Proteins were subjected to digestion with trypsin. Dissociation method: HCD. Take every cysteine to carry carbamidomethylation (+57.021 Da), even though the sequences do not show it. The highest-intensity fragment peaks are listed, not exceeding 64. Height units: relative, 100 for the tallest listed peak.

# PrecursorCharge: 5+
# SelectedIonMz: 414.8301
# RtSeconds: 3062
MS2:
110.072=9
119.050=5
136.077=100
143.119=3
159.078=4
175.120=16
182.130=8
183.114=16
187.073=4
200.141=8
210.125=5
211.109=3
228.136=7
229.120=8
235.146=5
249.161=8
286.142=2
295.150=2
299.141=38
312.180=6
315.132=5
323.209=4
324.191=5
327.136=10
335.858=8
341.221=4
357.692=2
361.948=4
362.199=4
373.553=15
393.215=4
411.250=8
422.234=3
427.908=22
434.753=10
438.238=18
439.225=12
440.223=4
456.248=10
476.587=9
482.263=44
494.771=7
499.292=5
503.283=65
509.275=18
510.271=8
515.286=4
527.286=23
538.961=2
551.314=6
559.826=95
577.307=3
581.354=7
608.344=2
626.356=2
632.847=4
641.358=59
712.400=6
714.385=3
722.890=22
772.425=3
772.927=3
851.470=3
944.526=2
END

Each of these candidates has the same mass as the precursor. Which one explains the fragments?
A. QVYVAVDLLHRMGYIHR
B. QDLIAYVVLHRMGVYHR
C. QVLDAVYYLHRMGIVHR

Candidate C. Totals of matched b and y ions: 3 for A, 3 for B and 23 for C.

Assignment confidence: 0.99
Assignments:
  110.07 Imm-H
  136.08 Imm-Y
  159.08 int(DA-CO)
  175.12 y1
  187.07 int(DA)
  200.14 a2
  210.13 b2-H2O
  211.11 b2-NH3
  228.14 b2
  229.12 int(LD)
  286.14 int(DAV)
  295.15 y2-NH3
  299.14 int(YY-CO)
  312.18 y2
  323.21 b3-H2O
  324.19 b3-NH3
  327.14 int(YY)
  335.86 y8+++
  341.22 b3
  373.55 y9+++
  411.25 y3
  427.91 y10+++
  434.75 y7++
  438.24 b4-H2O
  439.23 b4-NH3
  440.22 int(YYL)
  456.25 b4
  482.26 y11+++
  494.77 y8-NH3++
  499.29 a5
  503.28 y8++
  509.28 b5-H2O
  515.29 y12+++
  527.29 b5
  538.96 y13+++
  551.31 y9-NH3++
  559.83 y9++
  577.31 y14+++
  581.35 y5
  608.34 b6-H2O
  626.36 b6
  632.85 y10-NH3++
  641.36 y10++
  712.40 y6
  722.89 y11++
  772.43 y12++
  772.93 y12++ isotope
  851.47 y7-NH3